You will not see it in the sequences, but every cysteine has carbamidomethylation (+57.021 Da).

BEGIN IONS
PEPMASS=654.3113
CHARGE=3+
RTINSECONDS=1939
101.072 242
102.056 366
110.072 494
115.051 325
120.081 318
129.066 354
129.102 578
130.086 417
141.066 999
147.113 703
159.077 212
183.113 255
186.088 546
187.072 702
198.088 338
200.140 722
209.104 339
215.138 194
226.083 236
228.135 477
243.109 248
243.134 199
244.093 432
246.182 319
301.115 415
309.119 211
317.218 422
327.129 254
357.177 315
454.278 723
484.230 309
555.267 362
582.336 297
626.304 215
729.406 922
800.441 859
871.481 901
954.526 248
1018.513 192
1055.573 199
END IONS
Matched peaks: 147.113 y1, 246.182 y2, 317.218 y3, 454.278 y4, 582.336 y5, 729.406 y6, 800.441 y7, 871.481 y8, 1018.513 y9, 115.051 b2, 186.088 b3, 243.109 b4, 129.102 y1-H2O, 130.086 y1-NH3, 129.066 GA internal, 159.077 GE-CO internal, 187.072 GE internal, 200.140 NL-CO internal, 209.104 HA internal, 215.138 LE-CO internal, 226.083 EN-H2O internal, 228.135 NL internal, 243.134 LE internal, 244.093 EN internal, 301.115 GEN internal, 357.177 ENL internal, 484.230 AFQH internal, 101.072 immonium Q, 102.056 immonium E, 110.072 immonium H, 120.081 immonium F
Interpretation: GGAGENLENTM[+15.9949]AAFQHAVK
ID confidence: confident
Mods: oxidation on M11
Explained intensity: 82%
Backbone bonds with an ion: 12 of 18
Protein match: Lysophospholipase D GDPD1 (GDPD1, Q8N9F7)
Protein positions: 47-65
Species: Homo sapiens
Neutral mass: 1959.912 Da

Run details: Organism(s): Homo sapiens. Conditions of this sample: material: ejaculated spermatozoa. Digestion of the proteins employed trypsin. Fragmentation technique: HCD.